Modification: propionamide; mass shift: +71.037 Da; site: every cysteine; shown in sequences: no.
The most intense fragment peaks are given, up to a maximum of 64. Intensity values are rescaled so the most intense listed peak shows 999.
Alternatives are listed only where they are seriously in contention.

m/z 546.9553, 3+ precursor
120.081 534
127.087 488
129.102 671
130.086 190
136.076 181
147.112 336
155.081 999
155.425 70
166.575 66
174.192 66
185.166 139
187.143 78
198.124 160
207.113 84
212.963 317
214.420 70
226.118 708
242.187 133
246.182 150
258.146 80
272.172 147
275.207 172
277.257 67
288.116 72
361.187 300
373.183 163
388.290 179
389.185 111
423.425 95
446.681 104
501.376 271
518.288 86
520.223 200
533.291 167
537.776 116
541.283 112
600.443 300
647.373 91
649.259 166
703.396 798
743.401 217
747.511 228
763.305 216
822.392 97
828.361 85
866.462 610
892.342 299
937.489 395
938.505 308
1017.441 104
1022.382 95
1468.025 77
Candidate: RTDM[Oxidation]ENEFVIIKK - very strong, 99%
Molecular formula: C71H119N19O23S | Theoretical neutral mass: 1637.8447 Da | Mass error: -0.4 ppm | Measured neutral mass: 1637.844 Da
Annotation: 147.112 y1+ | 275.207 y2+ | 388.290 y3+ | 501.376 y4+ | 600.443 y5+ | 747.511 y6+ | 373.183 b3+ | 520.223 b4+ | 649.259 b5+ | 763.305 b6+ | 892.342 b7+ | 446.681 b7++ | 129.102 y1-H2O+ | 130.086 y1-NH3+ | 1022.382 b8-NH3+ | 541.283 p-NH3+++ | 120.081 imm(F)
Apparently also in the isolation window: GPAYGLSAEVK, 2+, precursor 546.29. Ions: 155.081 b2+ | 226.118 b3+ | 246.182 y2+ | 533.291 y5+ | 703.396 y7+ | 866.462 y8+

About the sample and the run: Biological source: Bos taurus. Sample details: strain: German Holstein; material: kidney cortex and medulla; medium: total mixed ration, 15% crude protein. The peptides result from digestion with trypsin. Instrument of acquisition: Q Exactive HF.